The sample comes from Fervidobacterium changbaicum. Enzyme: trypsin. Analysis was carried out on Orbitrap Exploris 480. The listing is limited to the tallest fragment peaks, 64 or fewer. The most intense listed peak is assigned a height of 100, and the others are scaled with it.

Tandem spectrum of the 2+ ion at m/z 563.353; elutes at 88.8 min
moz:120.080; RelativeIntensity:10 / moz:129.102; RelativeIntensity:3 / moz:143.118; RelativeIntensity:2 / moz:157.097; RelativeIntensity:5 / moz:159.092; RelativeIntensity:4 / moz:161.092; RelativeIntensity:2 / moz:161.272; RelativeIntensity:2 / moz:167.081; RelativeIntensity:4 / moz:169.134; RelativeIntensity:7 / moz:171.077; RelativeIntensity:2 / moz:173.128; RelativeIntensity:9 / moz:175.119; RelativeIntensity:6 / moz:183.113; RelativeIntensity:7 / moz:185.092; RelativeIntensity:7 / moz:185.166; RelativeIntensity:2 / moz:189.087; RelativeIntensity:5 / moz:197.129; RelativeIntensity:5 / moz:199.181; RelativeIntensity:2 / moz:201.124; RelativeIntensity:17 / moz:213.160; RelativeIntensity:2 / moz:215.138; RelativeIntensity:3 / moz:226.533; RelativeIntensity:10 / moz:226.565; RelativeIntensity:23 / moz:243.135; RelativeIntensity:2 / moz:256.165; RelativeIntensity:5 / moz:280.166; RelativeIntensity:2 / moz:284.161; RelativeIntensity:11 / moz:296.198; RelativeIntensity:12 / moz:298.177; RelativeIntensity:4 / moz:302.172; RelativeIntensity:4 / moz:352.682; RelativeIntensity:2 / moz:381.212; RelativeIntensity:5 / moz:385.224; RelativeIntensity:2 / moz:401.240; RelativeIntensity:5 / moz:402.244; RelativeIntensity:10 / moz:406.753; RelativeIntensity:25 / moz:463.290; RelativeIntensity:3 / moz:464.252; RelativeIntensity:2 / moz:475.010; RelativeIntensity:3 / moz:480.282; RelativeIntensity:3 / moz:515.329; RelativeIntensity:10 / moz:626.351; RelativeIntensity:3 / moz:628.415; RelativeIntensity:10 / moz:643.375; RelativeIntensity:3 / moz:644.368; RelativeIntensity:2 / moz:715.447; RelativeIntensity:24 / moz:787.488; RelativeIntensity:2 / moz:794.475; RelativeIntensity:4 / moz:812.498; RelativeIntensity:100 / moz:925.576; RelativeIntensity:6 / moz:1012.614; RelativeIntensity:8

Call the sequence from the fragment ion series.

Converting the precursor at m/z 563.353 (2+) to neutral mass gives 1124.691 Da.

The y series is read from the C-terminus and starts from water plus a proton (19.018):
y1 175.119: +156.101 = R
y3 402.244: +227.125 = maybe A + R, or L/I + N, or Q + V; order not shown
y4 515.329: +113.085 = L/I
y5 628.415: +113.086 = L/I
y6 715.447: +87.032 = S
y7 812.498: +97.051 = P
y8 925.576: +113.078 = L/I
y9 1012.614: +87.038 = S
Delta (MH+ - last y): 113.08 = L/I

That gives LSLPSLL[gap 227.125]R; these steps do not settle the rest. Read L as L or I.

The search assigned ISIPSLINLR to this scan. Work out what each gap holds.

227.125: NL, 227.127 by calculation
Whole peptide: calculated 1124.692 Da, measured 1124.691.

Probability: 0.99
Interpreted peaks:
157.097 internal PS-CO
167.081 internal PS-H2O
173.128 a_2
175.119 y_1
183.113 b_2-H2O
185.092 internal PS
201.124 b_2
280.166 internal SIP-H2O
296.198 b_3-H2O
298.177 internal SIP
385.224 y_3-NH3
402.244 y_3
406.753 y_7(2+)
463.290 y_8(2+)
480.282 b_5-H2O
515.329 y_4
628.415 y_5
715.447 y_6
812.498 y_7
925.576 y_8
1012.614 y_9